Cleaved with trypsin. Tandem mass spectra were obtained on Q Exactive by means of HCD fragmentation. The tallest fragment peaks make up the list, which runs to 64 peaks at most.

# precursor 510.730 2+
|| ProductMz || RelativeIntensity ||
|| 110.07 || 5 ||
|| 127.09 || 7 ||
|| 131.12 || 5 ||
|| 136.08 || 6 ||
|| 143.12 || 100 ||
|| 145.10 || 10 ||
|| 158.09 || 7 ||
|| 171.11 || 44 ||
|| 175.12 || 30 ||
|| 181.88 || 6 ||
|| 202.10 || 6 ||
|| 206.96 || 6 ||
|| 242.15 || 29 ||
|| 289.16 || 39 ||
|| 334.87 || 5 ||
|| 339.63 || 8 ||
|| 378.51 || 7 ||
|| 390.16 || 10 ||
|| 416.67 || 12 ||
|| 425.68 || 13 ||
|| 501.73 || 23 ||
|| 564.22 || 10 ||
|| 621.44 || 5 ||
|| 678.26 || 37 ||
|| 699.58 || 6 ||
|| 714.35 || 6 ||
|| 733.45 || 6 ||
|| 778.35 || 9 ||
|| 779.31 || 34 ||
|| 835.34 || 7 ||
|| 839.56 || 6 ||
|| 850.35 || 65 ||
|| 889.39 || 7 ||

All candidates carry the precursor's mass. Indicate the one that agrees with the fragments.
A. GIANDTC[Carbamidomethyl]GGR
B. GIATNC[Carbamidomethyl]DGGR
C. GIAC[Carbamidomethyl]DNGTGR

Answer: B (GIATNC[Carbamidomethyl]DGGR). The number of matched b and y ions is 8 for A, 11 for B and 7 for C.

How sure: very strong, 99%
Annotated peaks: 175.12 -> y(1) | 289.16 -> y(3) | 564.22 -> y(5) | 678.26 -> y(6) | 339.63 -> y(6)(2+) | 779.31 -> y(7) | 390.16 -> y(7)(2+) | 850.35 -> y(8) | 425.68 -> y(8)(2+) | 171.11 -> b(2) | 242.15 -> b(3) | 158.09 -> y(1)-17 | 416.67 -> y(8)-18(2+) | 143.12 -> a(2) | 501.73 -> parent-18(2+)